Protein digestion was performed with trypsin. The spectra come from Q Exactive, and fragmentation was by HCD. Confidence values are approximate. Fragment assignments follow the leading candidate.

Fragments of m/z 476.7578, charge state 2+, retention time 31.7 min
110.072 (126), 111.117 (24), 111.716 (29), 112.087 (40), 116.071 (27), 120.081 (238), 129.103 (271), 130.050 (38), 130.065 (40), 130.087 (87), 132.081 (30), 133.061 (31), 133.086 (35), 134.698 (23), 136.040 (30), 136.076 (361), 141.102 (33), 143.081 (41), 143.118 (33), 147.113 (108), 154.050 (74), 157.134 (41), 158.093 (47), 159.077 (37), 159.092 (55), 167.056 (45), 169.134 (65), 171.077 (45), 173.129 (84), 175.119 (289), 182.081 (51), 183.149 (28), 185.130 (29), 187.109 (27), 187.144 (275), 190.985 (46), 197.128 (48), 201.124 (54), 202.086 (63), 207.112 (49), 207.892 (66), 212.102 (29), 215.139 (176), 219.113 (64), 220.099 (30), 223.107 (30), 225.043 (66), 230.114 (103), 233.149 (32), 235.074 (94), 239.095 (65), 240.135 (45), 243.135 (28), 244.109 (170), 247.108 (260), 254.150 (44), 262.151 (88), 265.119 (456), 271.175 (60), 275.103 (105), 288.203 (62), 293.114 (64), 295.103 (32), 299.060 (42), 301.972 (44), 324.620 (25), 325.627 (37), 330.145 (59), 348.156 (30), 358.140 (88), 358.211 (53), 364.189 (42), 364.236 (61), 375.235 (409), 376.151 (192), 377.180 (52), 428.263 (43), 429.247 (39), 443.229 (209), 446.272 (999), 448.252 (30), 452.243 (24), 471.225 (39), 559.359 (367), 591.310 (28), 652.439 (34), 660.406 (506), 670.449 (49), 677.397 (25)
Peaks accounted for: 175.119: y1 +R, 288.203: y2 +L, 375.235: y3 +S, 446.272: y4 +A, 559.359: y5 +L, 660.406: y6 +T, 293.114: b2 +EY, 158.093: y1-NH3, 271.175: y2-NH3, 358.211: y3-NH3, 428.263: y4-H2O, 429.247: y4-NH3, 275.103: b2-H2O, 376.151: b3-H2O, 265.119: a2, 157.134: LA-CO internal, 159.077: AS internal, 173.129: SL-CO internal, 185.130: LA internal, 187.144: TL-CO internal, 197.128: TL-H2O internal, 201.124: SL internal, 215.139: TL internal, 112.087: Imm-R-NH3, 136.076: Imm-Y
Call: EYTLASLR (prob. 99%)
Mods: none | Elemental formula: C42H69N11O14 | Theoretical neutral mass: 951.5025 Da | Precursor error: -1.6 ppm | Matched intensity: 55% | Stretches of unproven order: E1-Y2